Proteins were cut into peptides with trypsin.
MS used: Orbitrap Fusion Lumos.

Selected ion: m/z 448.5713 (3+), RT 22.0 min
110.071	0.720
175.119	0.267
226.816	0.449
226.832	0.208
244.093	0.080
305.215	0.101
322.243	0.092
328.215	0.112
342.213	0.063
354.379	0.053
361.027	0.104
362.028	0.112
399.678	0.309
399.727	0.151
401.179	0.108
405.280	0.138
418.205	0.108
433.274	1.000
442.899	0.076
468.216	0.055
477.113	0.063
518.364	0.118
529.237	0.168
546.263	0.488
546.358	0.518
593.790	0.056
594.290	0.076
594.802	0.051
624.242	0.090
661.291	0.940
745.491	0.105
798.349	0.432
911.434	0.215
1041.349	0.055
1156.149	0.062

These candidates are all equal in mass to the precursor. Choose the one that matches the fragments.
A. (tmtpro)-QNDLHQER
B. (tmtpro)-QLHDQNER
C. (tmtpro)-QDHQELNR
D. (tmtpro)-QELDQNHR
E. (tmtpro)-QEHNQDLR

B

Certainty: 0.99
Marked peaks:
433.274,b1+
661.291,y5+
110.071,imm H
546.358,b2+
546.263,y4+
798.349,y6+
399.678,y6++
175.119,y1+
911.434,y7+
529.237,y4-NH3+
399.727,b4++
405.280,a1+
518.364,a2+
418.205,y3+
401.179,y3-NH3+
305.215,cleaved tag
244.093,int(DQ)
442.899,precursor-NH3+++
342.213,b3++